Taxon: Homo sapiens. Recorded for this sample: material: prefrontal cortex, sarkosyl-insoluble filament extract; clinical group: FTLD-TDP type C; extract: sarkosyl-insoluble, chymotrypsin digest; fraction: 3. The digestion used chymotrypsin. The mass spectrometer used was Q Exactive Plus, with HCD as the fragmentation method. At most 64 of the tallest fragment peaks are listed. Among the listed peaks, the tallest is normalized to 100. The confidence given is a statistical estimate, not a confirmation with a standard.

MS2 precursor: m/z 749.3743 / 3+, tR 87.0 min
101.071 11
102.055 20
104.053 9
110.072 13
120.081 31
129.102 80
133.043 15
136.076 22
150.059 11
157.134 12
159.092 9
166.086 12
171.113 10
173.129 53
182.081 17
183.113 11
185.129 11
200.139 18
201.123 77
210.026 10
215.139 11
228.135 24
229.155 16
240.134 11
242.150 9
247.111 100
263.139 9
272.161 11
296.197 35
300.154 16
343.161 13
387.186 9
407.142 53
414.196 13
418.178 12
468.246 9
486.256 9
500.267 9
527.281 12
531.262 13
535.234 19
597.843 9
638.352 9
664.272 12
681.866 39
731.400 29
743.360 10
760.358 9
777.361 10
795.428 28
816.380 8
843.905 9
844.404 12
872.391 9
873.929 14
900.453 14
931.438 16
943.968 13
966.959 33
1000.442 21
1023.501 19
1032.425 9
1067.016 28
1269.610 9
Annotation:
150.059: y1 +M
247.111: y2 +P
407.142: y3 +C[Carbamidomethyl]
535.234: y4 +K
664.272: y5 +E
777.361: y6 +L
760.358: y12²⁺
873.929: y14²⁺ +VQ
931.438: y15²⁺ +D
966.959: y16²⁺ +A
1023.501: y17²⁺ +I
1067.016: y18²⁺ +S
201.123: b2 +IS
500.267: b5 +IAD
183.113: b2-H2O
296.197: b3-H2O
173.129: a2
743.360: precursor-H2O³⁺
157.134: internal-IA-CO
185.129: internal-IA
200.139: internal-VQ-CO
228.135: internal-VQ
242.150: internal-QI
272.161: internal-SIA
300.154: internal-IAD
343.161: internal-DVQ
387.186: internal-SIAD
414.196: internal-ADVQ
418.178: internal-EKC[Carbamidomethyl]
531.262: internal-LEKC[Carbamidomethyl]
101.071: Q immonium
102.055: E immonium
104.053: M immonium
133.043: C(cam) immonium
Peptide: ISIADVQIKNEEELEKC[Carbamidomethyl]PM
Confidence: 0.99
Elemental formula: C95H160N24O34S2
Monoisotopic mass: 2245.0970 Da
Matched intensity: 59%
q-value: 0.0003
Species: Homo sapiens
Cleavage: one end was not made by the enzyme